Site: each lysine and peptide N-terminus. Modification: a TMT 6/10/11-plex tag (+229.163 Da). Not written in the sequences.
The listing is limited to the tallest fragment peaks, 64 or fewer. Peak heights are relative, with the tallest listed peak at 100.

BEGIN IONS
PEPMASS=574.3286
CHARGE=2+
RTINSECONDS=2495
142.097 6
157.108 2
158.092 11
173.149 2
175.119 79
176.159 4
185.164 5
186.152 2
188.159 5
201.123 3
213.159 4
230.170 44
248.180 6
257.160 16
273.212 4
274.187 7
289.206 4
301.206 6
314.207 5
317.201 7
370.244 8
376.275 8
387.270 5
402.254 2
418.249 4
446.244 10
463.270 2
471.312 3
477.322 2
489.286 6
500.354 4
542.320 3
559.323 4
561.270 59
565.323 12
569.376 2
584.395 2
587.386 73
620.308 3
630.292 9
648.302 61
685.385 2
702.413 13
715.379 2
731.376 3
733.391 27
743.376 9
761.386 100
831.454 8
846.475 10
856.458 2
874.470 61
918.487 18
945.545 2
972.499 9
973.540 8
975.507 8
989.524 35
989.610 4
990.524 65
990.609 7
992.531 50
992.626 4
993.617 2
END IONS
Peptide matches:
1. SEDSLLVR, probability 99%
Monoisotopic mass: 1146.6447 Da; Precursor error: -1.8 ppm; Share of listed intensity explained: 71%; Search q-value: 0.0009; Stretches of unproven order: none
Fragment ions:
b5: 761.386
y1: 175.119
y5: 587.386
b4: 648.302
b6: 874.470
b3: 561.270
cleaved tag: 230.170
a5: 733.391
y2-NH3: 257.160
y6: 702.413
prec-H2O 2+: 565.323
y1-NH3: 158.092
a6: 846.475
b2: 446.244
b4-H2O: 630.292
b5-H2O: 743.376
y7: 831.454
b7: 973.540
y3-NH3: 370.244
b1: 317.201
y2: 274.187
int LV-CO: 185.164
y3: 387.270
int SLL: 314.207
a1: 289.206
int LV: 213.159
y4: 500.354
a2: 418.249
a4: 620.308
int SL: 201.123
y5-H2O: 569.376
a7: 945.545
y1-H2O: 157.108
y6-NH3: 685.385
b6-H2O: 856.458

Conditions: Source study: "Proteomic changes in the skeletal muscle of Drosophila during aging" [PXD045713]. The sample under study is from Drosophila melanogaster. Sample conditions: run type: fraction series; strain: w1118; material: thorax (skeletal muscle), male; mixed conditions: age 1 week and 8 weeks; fraction: 4. Digestion: trypsin. Spectra from Orbitrap Fusion, fragmentation method HCD.